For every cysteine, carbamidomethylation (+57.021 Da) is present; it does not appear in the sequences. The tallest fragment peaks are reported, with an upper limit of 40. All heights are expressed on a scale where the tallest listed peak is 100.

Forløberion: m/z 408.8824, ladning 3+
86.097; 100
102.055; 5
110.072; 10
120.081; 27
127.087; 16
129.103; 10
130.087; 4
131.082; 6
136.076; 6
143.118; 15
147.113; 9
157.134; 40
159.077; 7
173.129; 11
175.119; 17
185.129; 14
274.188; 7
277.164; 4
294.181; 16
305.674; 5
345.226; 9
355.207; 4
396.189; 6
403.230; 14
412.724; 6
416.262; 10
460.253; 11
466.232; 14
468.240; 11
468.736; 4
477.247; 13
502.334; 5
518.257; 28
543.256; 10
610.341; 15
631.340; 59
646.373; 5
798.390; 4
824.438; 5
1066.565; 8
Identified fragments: none
Top candidate: none found
Neutral mass: 1223.625 Da

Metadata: The sample was sourced from Pseudomonas aeruginosa BWHPSA046. Recorded for this sample: strain: PAO1; material: total cell lysate; extract: streptavidin enrichment of desthiobiotin-clicked proteins. The enzyme used for digestion was trypsin. Acquired on Q Exactive Plus. Fragments with a clear isotope pattern were recalculated as singly charged ions.